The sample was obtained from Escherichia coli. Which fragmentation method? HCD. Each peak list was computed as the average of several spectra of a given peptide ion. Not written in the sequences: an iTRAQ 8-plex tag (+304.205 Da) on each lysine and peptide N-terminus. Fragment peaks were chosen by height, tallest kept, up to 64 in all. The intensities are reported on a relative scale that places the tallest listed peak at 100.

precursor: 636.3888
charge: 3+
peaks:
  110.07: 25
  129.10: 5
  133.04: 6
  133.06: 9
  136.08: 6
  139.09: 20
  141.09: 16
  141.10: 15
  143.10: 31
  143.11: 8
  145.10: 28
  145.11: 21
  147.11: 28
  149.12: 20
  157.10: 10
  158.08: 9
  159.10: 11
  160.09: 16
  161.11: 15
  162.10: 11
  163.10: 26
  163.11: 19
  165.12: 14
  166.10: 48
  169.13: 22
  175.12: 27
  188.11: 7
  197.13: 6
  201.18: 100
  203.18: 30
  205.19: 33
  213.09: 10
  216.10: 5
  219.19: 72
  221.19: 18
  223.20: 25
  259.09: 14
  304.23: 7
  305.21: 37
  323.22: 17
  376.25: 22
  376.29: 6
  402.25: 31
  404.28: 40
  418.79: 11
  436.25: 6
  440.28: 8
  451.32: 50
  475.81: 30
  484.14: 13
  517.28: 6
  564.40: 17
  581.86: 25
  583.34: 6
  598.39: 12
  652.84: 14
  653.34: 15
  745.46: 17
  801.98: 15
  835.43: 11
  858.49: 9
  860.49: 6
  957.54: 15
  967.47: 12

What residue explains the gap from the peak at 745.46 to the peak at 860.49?
The interval measures 115.03 and matches aspartate (D), residue mass 115.03.

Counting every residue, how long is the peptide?
It has 8 residues.

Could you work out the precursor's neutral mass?
It comes to 1906.145 Da, via (m/z − 1.00728) × 3.

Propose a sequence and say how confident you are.
VKNPDFFK 99%

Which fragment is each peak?
y1 +K at 451.32; y2 +F at 598.39; y3 +F at 745.46; y4 +D at 860.49; y5 +P at 957.54; b1 +V at 404.28; b2^2+ +K at 418.79; b3^2+ +N at 475.81; b5^2+ +PD at 581.86; a1 at 376.29; cleaved tag at 305.21

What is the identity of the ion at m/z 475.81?
You are looking at b3^2+ at m/z 475.81, which corresponds to the first 3 residues (VKN), charge 2+.

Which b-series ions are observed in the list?
b1, b2, b3 and b5.

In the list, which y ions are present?
y1, y2, y3, y4 and y5.